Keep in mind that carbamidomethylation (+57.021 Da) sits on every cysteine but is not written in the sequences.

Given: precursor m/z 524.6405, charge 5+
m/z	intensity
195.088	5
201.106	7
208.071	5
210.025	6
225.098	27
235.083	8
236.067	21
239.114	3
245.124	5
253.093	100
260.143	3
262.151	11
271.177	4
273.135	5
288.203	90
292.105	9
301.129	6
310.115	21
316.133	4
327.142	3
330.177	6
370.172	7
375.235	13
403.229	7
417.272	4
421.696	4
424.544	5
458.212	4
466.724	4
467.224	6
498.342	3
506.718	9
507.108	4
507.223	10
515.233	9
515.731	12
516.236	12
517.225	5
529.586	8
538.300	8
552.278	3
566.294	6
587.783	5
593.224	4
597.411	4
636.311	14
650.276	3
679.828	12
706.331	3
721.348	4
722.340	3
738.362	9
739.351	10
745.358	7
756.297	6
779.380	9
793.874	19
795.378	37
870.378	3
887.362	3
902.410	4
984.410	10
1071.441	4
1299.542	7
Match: MKENETHYPMSPHREGEYDLR
Reliability: 99%
PTMs: none; Monoisotopic mass: 2618.1642 Da; Precursor mass error: +0.7 ppm; Matched intensity: 28%; Bond coverage: 10 of 20; Protein: Ribosomal protein L9 domain-containing protein (LtaPh_0802300, A0A640K9C0); Organism: Leishmania tarentolae
Fragment annotation: y2 (288.203); y3 (403.229); y4 (566.294); y9²⁺ (587.783); y10²⁺ (636.311); y10³⁺ (424.544); y11²⁺ (679.828); y13²⁺ (793.874); y13³⁺ (529.586); y17³⁺ (706.331); b2 (260.143); b7 (870.378); b8²⁺ (517.225); y2-NH3 (271.177); int PMS (316.133)

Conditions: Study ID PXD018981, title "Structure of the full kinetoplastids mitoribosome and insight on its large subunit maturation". The study's record names Leishmania tarentolae and Trypanosoma cruzi cruzi. The sample was digested using trypsin. Recorded on Q Exactive.